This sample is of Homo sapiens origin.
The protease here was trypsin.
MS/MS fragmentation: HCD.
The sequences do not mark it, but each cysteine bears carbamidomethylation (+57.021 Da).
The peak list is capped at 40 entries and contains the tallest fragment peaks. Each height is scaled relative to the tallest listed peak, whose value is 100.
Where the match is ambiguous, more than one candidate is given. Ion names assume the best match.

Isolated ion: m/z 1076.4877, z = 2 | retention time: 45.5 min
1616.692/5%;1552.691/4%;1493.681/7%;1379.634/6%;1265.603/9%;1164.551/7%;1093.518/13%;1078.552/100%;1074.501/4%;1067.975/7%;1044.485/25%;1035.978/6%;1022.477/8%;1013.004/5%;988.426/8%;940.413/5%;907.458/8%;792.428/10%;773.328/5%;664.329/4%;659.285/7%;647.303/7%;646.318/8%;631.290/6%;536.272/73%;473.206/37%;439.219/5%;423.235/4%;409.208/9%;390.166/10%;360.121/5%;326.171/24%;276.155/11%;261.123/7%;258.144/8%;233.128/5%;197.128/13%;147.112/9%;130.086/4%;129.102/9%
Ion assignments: 147.112 (y1 +K); 276.155 (y2 +E); 439.219 (y3 +Y); 536.272 (y4 +P); 664.329 (y5 +Q); 792.428 (y6 +K); 907.458 (y7 +D); 1022.477 (y8 +D); 1093.518 (y9 +A); 1164.551 (y10 +A); 1265.603 (y11 +T); 1379.634 (y12 +N); 1493.681 (y13 +N); 473.206 (b4); 659.285 (b5 +W); 773.328 (b6 +N); 988.426 (b8 +NT); 1616.692 (b14); 129.102 (y1-H2O); 130.086 (y1-NH3); 258.144 (y2-H2O); 646.318 (y5-H2O); 647.303 (y5-NH3); 631.290 (a5); 1067.975 (parent-NH3^2+); 233.128 (PY-CO internal); 261.123 (PY internal); 390.166 (PYE internal)
Peptide candidates:
#1 (+42.01)-LGEMWNNTAADDKQPYEK | 0.99
Mods: acetylation on the N-terminus; Monoisotopic mass: 2150.9579 Da; Source protein: High mobility group protein B1 (HMGB1, P09429); Taxon: Homo sapiens; Observed mass: 2150.961 Da